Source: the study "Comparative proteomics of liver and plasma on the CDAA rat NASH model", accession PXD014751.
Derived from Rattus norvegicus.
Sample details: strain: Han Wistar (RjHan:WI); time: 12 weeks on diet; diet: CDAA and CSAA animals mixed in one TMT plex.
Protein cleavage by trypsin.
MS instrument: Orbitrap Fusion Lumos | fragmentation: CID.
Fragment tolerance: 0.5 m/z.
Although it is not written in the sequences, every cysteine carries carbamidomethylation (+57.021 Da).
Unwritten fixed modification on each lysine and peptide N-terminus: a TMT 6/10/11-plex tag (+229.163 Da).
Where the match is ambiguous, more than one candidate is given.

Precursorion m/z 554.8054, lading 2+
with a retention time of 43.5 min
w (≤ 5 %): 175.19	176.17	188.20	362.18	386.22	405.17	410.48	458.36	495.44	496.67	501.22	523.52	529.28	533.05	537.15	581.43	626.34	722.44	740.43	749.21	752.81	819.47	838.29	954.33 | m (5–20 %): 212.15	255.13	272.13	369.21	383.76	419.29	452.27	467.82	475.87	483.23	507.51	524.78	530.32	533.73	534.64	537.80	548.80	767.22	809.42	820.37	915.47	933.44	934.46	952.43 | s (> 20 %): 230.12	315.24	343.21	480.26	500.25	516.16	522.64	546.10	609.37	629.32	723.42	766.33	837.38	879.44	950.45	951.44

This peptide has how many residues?
The peptide is 7 residues long.

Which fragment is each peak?
y1 = 175.19, y2 = 272.13, y3 = 386.22, y4 = 500.25, y5 = 629.32, y6 = 766.33, y6++ = 383.76, b1 = 343.21, b2 = 480.26, b3 = 609.37, b4 = 723.42, b5 = 837.38, b5++ = 419.29, y2-NH3 = 255.13, y3-NH3 = 369.21, y4-NH3 = 483.23, y6-NH3 = 749.21, b5-H2O = 819.47, b5-NH3 = 820.37, a1 = 315.24, a2 = 452.27, a3 = 581.43, a5 = 809.42, p-H2O++ = 546.10, y4 13C = 501.22, y6 13C = 767.22, b5 13C = 838.29

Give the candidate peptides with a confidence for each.
LHENNPR (confidence 99%)

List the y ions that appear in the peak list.
y1, y2, y3, y4, y5 and y6.

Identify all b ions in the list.
b1, b2, b3, b4 and b5.